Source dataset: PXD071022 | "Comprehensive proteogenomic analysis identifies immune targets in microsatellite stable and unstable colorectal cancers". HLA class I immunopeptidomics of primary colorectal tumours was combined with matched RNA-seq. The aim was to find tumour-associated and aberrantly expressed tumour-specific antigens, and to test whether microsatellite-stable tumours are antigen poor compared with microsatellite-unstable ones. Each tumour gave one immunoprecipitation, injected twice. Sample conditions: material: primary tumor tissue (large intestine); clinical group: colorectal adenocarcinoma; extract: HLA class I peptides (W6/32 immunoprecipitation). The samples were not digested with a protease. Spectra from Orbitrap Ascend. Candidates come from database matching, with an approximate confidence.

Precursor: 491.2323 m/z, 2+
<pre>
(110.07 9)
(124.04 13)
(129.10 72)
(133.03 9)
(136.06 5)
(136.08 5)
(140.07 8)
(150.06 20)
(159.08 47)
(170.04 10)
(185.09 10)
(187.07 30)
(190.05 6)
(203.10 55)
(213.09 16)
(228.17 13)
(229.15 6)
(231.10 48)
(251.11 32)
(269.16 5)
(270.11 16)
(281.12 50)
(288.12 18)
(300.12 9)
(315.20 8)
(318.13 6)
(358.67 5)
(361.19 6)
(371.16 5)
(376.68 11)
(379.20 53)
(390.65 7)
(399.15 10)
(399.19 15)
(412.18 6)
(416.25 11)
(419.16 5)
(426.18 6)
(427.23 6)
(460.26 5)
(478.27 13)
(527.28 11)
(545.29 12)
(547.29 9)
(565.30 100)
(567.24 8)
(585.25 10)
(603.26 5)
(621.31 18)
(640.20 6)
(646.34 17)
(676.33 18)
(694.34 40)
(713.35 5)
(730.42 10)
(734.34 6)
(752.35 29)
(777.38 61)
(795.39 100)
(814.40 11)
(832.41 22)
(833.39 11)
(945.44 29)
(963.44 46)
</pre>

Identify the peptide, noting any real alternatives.
1. GETESVKTM - confident

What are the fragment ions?
y5 at 565.30 | y7 at 795.39 | y7-H2O at 777.38 | y3 at 379.20 | a2 at 159.08 | y6 at 694.34 | y2 at 251.11 | b2 at 187.07 | b8 at 832.41 | y1 at 150.06 | b3 at 288.12 | y6-H2O at 676.33 | b3-H2O at 270.11 | y4 at 478.27 | internal VK at 228.17 | internal SVKT at 416.25 | b8-H2O at 814.40 | b4-H2O at 399.15 | b6-H2O at 585.25 | internal TES-H2O at 300.12 | y5-H2O at 547.29 | internal SVK at 315.20 | internal TES at 318.13 | y3-H2O at 361.19 | y4-H2O at 460.26 | b6 at 603.26 | b7-H2O at 713.35
Probable co-eluting peptide: TEMGHGTHL, 2+, precursor 491.72. Ions: b2 at 231.10 | y2 at 269.16 | b4 at 419.16 | y4 at 427.23 | y6 at 621.31 | y7 at 752.35